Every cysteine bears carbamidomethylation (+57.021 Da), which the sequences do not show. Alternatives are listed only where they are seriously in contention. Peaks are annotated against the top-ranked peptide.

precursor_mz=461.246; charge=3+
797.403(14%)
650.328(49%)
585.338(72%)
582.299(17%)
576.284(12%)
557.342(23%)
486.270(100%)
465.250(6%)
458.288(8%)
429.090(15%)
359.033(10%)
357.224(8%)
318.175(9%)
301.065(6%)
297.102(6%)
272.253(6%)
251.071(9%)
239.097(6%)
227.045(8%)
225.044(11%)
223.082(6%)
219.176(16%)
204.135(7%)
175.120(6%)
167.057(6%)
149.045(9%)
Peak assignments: [(204.135, "y2"), (318.175, "y3"), (357.224, "b3"), (465.250, "y4"), (486.270, "b4"), (557.342, "a5"), (576.284, "y5-NH3"), (585.338, "b5"), (650.328, "y6"), (797.403, "y7")]
Sequence: RSIEVFGQFNGK, 99%
PTMs: none
Molecular formula: C62H96N18O18
Monoisotopic mass: 1380.7150 Da
Intensity explained: 67%
Bonds covered: 7 of 11
Neutral mass: 1380.716 Da
Specificity: one end was not made by the enzyme

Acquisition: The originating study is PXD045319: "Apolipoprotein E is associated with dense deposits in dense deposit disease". Species sampled: Homo sapiens. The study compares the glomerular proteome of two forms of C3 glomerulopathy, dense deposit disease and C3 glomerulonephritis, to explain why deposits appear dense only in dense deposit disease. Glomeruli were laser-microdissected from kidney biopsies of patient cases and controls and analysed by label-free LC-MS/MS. Conditions of this sample: material: laser-microdissected glomeruli (FFPE kidney biopsy); clinical group: dense deposit disease. Protein digestion was performed with trypsin.